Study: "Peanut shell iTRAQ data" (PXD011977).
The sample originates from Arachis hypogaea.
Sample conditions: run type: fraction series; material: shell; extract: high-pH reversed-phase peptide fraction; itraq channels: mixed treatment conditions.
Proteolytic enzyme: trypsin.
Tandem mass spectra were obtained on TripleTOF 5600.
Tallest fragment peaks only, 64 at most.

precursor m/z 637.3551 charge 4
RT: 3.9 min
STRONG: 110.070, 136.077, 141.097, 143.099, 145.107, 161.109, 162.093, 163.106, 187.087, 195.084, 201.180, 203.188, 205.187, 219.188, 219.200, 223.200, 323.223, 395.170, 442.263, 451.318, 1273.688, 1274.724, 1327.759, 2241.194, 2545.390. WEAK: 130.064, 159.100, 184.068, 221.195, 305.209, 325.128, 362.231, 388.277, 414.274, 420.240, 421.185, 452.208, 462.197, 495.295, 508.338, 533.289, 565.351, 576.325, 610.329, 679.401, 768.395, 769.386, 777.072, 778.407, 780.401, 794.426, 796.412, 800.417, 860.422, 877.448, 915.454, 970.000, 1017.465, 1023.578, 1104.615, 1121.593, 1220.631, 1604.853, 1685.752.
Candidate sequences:
* (+304.21)-HK(+304.21)DDDK(+304.21)EEGEK(+304.21), probability 0.90
Molecular formula: C81[13C]28H180N28[15N]4O36; Calculated mass: 2545.4059 Da; Bonds covered: 5 of 10; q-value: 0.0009; Neutral mass: 2545.391 Da
Annotation: 451.32 [y1]; 1327.76 [y6]; 442.26 [b1]; 495.30 [b3++]; 1104.62 [b4]; 610.33 [b5++]; 877.45 [y5-H2O]; 414.27 [a1]; 110.07 [immonium H]; 305.21 [tag ion]